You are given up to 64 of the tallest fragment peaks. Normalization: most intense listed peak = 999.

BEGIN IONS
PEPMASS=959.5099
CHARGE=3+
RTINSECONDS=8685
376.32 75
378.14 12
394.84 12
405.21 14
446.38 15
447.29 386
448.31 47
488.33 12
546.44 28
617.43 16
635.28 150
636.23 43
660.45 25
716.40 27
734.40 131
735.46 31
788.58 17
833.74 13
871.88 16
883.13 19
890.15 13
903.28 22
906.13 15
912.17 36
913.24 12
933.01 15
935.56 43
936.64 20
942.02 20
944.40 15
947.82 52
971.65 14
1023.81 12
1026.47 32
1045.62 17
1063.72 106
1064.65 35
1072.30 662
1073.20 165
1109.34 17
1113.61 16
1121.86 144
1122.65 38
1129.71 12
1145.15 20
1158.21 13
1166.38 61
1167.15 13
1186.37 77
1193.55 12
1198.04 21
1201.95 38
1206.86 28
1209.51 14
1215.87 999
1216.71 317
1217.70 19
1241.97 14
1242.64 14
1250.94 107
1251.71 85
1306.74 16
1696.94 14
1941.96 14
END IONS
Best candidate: [+42.0106]-TSFQEVPLQTSNFAHVIFQNVAK[+229.1629]
Reliability: near certain, 99%
Elemental formula: C129[13C]4H203N32[15N]O38
Matched intensity: 68%
Source protein: Tax1-binding protein 1 (TAX1BP1, Q86VP1)
Protein positions: 2-24
Order not shown by the fragments: S2-F3, P7-Q9, T10-I17, F18-Q19
Ions assigned:
y1 376.32
b3 378.14
y2 447.29
y2 isotope 448.31
y3 546.44
b5 635.28
b5 isotope 636.23
y4 660.45
b6-H2O 716.40
b6 734.40
b6 isotope 735.46
y14^2+ 903.28
y22^3+ 912.17
y6 935.56
y6 isotope 936.64
y17^2+ 1072.30
y18^2+ 1121.86
b20^2+ 1166.38
y19^2+ 1186.37
b21-H2O^2+ 1206.86
b21^2+ 1215.87
b17 1941.96

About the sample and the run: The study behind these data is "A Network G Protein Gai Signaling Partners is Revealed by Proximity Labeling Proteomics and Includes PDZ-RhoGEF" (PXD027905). Sample: Homo sapiens. Digestion of the proteins employed trypsin. Fragmentation by CID; spectra measured on Orbitrap Fusion. Fragment m/z values are accurate only to about 0.5.